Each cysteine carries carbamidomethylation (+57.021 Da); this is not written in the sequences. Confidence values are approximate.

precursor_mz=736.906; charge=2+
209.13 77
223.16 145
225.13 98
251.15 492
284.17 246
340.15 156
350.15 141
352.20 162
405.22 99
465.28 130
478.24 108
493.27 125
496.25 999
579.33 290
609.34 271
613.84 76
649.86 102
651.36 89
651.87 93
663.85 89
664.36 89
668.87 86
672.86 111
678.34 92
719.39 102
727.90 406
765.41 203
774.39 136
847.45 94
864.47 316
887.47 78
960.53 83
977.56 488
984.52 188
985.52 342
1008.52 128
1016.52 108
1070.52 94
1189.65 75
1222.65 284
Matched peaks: y2 = 284.17, y4 = 496.25, y5 = 609.34, y8 = 1008.52, y10 = 1222.65, b2 = 251.15, b3 = 352.20, b4 = 465.28, b5 = 579.33, b6 = 765.41, b7 = 864.47, b8 = 977.56, b10 = 1189.65, b11++ = 663.85, y4-H2O = 478.24, b7-NH3 = 847.45, b8-NH3 = 960.53, a2 = 223.16, precursor-H2O++ = 727.90, internal PDH = 350.15, b11++ isotope = 664.36
Proposed sequence: HLTINWVIPDHK
Confidence: secure, 99%
Modifications: none; Molecular formula: C69H105N19O17; Explained intensity: 70%; Stretches of unproven order: H1-L2, P9-D10

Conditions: The sample derives from Adineta vaga. Sample conditions: material: whole animal soluble protein extract. Enzymatic digestion was performed using trypsin. Instrument used: timsTOF Pro.